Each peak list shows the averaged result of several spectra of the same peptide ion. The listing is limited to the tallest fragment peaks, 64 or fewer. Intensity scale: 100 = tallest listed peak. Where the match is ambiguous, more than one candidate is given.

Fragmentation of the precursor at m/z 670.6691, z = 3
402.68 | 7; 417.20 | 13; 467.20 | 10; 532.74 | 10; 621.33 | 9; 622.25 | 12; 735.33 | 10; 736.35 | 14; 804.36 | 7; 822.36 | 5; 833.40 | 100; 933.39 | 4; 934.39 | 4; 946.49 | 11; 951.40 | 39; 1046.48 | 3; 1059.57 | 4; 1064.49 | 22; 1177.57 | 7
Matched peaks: y5 at 621.33; y6 +D at 736.35; y7 +P at 833.40; y7^2+ at 417.20; y8 +L at 946.49; y9 +L at 1059.57; b6 at 622.25; b7 +L at 735.33; b8 +S at 822.36; b9 +E at 951.40; b10 +L at 1064.49; b10^2+ at 532.74; b11 +L at 1177.57; b8-H2O at 804.36; b8-H2O^2+ at 402.68; b9-H2O at 933.39; b9-H2O^2+ at 467.20; b10-H2O at 1046.48; b9-H2O iso1 at 934.39
Assignment: HPSDANLSELLPDGFLER
Assignment confidence: highly likely, 90%
Mods: none
Bond coverage: 8 of 17

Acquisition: The biological material was derived from Zea mays. Fragmentation technique: CID.